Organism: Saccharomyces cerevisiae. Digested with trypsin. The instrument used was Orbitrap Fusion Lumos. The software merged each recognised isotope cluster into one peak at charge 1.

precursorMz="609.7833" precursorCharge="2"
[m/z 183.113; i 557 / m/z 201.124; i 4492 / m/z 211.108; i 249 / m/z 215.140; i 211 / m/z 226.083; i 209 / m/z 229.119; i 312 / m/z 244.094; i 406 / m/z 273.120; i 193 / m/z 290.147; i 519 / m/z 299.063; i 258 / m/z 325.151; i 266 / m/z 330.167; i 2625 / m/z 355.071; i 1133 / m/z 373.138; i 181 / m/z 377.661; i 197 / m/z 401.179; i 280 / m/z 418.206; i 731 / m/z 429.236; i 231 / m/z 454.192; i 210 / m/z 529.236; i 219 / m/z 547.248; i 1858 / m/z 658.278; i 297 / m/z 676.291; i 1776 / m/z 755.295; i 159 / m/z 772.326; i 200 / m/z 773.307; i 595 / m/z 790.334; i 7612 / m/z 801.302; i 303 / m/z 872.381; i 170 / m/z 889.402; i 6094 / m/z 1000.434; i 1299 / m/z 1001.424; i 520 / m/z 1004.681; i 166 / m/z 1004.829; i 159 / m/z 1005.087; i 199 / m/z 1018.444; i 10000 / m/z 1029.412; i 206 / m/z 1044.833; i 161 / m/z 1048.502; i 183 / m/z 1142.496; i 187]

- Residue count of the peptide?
  Length: 10 residues.

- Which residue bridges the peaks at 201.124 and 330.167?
  The residue mass of glutamate (E) is 129.043, which matches the gap of 129.043.

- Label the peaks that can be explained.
  y2 290.15 | y3 418.21 | y4 547.25 | y5 676.29 | y6 790.33 | y7 889.40 | y8 1018.44 | b2 201.12 | b3 330.17 | b4 429.24 | y2-NH3 273.12 | y3-NH3 401.18 | y4-H2O 529.24 | y5-H2O 658.28 | y6-H2O 772.33 | y6-NH3 773.31 | y7-NH3 872.38 | y8-H2O 1000.43 | y8-NH3 1001.42 | b2-H2O 183.11 | internal EV-H2O 211.11 | internal NE-H2O 226.08 | internal EV 229.12 | internal NE 244.09 | internal NEE 373.14

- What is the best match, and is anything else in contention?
  1) SIEVNEEQDR (prob. 0.99)

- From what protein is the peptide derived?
  Ribosome assembly protein RRB1 (RRB1, Q04225), residues 5 to 14.

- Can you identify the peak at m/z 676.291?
  m/z 676.291 corresponds to y5, i.e. the last 5 residues (EEQDR), charge 1+.

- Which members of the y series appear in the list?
  y2, y3, y4, y5, y6, y7 and y8.

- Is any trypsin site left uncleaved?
  No missed sites.